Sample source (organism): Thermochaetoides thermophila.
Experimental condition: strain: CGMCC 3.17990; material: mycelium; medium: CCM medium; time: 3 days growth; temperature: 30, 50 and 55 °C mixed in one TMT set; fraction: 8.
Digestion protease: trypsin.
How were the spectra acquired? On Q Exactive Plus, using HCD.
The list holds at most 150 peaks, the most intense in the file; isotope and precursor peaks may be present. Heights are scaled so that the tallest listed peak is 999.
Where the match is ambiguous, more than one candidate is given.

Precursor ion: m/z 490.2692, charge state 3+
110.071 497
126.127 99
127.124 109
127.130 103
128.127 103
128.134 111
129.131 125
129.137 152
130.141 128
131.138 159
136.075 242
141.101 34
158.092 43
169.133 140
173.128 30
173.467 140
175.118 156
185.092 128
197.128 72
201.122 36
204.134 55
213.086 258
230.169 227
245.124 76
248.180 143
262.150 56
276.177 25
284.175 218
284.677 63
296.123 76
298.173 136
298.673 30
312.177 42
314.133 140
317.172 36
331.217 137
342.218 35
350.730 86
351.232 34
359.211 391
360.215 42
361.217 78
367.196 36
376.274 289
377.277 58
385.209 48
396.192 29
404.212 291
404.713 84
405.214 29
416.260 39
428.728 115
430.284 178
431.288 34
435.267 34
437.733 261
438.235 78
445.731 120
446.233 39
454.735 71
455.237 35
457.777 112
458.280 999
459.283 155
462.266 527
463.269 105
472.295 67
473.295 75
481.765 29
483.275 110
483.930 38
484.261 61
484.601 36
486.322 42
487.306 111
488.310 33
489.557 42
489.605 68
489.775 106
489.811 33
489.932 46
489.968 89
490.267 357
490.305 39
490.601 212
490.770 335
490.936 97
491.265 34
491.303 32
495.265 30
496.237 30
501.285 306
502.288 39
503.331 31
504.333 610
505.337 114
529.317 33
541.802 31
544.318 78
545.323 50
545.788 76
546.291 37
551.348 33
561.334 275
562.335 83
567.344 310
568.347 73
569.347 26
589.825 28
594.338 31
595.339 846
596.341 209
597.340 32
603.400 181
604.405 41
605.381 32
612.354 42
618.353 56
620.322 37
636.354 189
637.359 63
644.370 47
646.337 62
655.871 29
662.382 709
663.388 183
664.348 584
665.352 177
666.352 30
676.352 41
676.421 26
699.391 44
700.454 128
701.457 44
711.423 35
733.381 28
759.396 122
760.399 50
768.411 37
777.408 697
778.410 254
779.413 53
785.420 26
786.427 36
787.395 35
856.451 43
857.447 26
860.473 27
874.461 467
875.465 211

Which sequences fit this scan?
(tmt)-EVHPN(deam)TVTVSR
Match probability: 0.99

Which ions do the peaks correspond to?
- 110.071: Imm-H
- 126.127: tag reporter
- 127.124: tag reporter
- 127.130: tag reporter
- 128.127: tag reporter
- 128.134: tag reporter
- 129.131: tag reporter
- 129.137: tag reporter
- 130.141: tag reporter
- 131.138: tag reporter
- 158.092: y1-17
- 173.128: internal TV-28
- 175.118: y1
- 185.092: internal PN(deam)-28
- 201.122: internal TV
- 213.086: internal PN(deam)
- 230.169: tag ion
- 245.124: y2-17
- 262.150: y2
- 296.123: internal PN(deam)T-18
- 298.173: b3^2+
- 298.673: b3^2+ isotope
- 314.133: internal PN(deam)T
- 331.217: a1
- 359.211: b1
- 360.215: b1 isotope
- 361.217: y3
- 404.212: b5^2+
- 404.713: b5^2+ isotope
- 405.214: b5^2+ 2nd isotope
- 428.728: y8-18^2+
- 430.284: a2
- 431.288: a2 isotope
- 437.733: y8^2+
- 438.235: y8^2+ isotope
- 445.731: b6-18^2+
- 446.233: b6-18^2+ isotope
- 454.735: b6^2+
- 455.237: b6^2+ isotope
- 458.280: b2
- 459.283: b2 isotope
- 462.266: y4
- 463.269: y4 isotope
- 484.261: parent-18^3+
- 490.267: parent^3+
- 490.601: parent^3+ isotope
- 490.936: parent^3+ 2nd isotope
- 495.265: b7-18^2+
- 545.788: b8-18^2+
- 546.291: b8-18^2+ isotope
- 561.334: y5
- 562.335: y5 isotope
- 567.344: a3
- 568.347: a3 isotope
- 569.347: a3 2nd isotope
- 595.339: b3
- 596.341: b3 isotope
- 597.340: b3 2nd isotope
- 644.370: y6-18
- 662.382: y6
- 663.388: y6 isotope
- 759.396: y7-18
- 760.399: y7-18 isotope
- 777.408: y7
- 778.410: y7 isotope
- 779.413: y7 2nd isotope
- 856.451: y8-18
- 857.447: y8-18 isotope
- 874.461: y8
- 875.465: y8 isotope

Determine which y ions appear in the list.
y1, y2, y3, y4, y5, y6, y7 and y8.

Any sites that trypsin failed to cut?
There are none.

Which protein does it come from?
Putative UPF0587 protein (CTHT_0005210, G0RY31, Chaetomium thermophilum), residues 39 to 49.